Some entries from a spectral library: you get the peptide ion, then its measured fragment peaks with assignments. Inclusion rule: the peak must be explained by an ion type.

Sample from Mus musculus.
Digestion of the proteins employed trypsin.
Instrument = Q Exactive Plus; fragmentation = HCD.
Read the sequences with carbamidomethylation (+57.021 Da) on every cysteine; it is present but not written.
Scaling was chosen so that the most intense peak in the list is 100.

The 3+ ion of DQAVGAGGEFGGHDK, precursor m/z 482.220
mz 101.071 abund 23 <immonium Q>
mz 102.055 abund 17 <immonium E>
mz 110.071 abund 20 <immonium H>
mz 115.050 abund 14 <internal GG>
mz 120.081 abund 49 <immonium F>
mz 129.066 abund 26 <internal GA>
mz 129.102 abund 41 <y1-H2O>
mz 130.086 abund 19 <y1-NH3>
mz 143.118 abund 47 <internal AV-CO>
mz 147.113 abund 25 <y1>
mz 157.097 abund 22 <internal VG>
mz 171.112 abund 17 <internal AV>
mz 187.071 abund 9 <internal GE>
mz 216.097 abund 11 <a2>
mz 226.082 abund 16 <b2-H2O>
mz 227.066 abund 26 <b2-NH3>
mz 228.134 abund 21 <internal AVG>
mz 244.092 abund 100 <b2>
mz 253.092 abund 7 <internal HD>
mz 262.139 abund 16 <y2>
mz 298.102 abund 12 <b3-NH3>
mz 315.129 abund 39 <b3>
mz 330.658 abund 8 <y6++>
mz 367.135 abund 11 <internal GGHD>
mz 399.199 abund 14 <y3>
mz 452.199 abund 19 <y9++>
mz 456.219 abund 13 <y4>
mz 487.719 abund 9 <y10++>
mz 513.240 abund 53 <y5>
mz 516.229 abund 15 <y11++>
mz 660.307 abund 52 <y6>
mz 771.333 abund 8 <y7-H2O>
mz 789.344 abund 7 <y7>
mz 846.371 abund 20 <y8>
mz 903.391 abund 55 <y9>
mz 974.434 abund 8 <y10>
mz 1031.451 abund 37 <y11>
How sure: 99%